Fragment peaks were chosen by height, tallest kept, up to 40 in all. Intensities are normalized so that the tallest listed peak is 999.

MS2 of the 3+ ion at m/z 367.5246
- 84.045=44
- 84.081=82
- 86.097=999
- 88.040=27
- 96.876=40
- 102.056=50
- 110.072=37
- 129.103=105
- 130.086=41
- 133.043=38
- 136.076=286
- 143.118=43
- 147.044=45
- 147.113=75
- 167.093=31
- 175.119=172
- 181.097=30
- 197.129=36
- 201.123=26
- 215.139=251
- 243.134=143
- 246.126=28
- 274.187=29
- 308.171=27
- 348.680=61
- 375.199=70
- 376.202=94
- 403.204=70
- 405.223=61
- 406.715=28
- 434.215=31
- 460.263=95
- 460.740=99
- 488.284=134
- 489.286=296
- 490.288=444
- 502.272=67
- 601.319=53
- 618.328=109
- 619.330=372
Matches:
- YQLH(cam)VGGNR (75%)
Precursor neutral mass: 1099.552 Da
Peak assignments: y1+ (175.119); y4+ (403.204); y5+ (502.272); y6++ (348.680); y7++ (405.223); y8-NH3++ (460.740); Q-NH3 immonium (84.045); L/I immonium (86.097); H immonium (110.072); Y immonium (136.076)

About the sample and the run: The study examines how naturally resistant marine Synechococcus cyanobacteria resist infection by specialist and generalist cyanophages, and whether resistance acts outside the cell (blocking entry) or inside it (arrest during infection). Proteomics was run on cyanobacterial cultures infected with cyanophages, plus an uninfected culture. Experimental condition: organism: Synechococcus; treatment: cyanophage infection. Proteins were proteolysed with trypsin. The fragmentation method was HCD, and the measurements were made on Q Exactive.